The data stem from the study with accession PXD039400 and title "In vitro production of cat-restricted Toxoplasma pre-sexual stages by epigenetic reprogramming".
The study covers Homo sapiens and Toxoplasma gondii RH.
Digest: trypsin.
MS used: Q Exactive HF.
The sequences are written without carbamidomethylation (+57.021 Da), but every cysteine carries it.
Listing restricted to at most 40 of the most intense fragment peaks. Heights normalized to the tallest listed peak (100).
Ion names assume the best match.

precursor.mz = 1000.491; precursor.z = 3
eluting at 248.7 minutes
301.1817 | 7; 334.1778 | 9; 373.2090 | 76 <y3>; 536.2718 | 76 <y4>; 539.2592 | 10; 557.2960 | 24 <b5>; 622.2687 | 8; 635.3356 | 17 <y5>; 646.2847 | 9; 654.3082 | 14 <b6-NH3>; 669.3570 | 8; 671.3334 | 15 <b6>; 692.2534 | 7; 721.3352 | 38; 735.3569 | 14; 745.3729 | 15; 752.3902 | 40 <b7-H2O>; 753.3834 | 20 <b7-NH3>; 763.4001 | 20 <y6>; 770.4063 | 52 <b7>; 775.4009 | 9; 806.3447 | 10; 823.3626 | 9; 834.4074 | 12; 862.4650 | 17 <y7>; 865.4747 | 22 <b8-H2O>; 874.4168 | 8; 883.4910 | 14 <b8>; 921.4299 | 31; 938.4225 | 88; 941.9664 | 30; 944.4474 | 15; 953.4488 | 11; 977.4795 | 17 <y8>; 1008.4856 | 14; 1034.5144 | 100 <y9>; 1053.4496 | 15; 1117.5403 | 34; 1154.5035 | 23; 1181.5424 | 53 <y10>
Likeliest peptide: TIENVNVIISTYNDELM(ox)GDVQVYPEK (90%)
Modified residues: oxidation on M17 | Elemental formula: C131H207N31O47S | Calculated monoisotopic mass: 2998.4481 Da | Taxon: Toxoplasma gondii | Precursor neutral mass: 2998.451 Da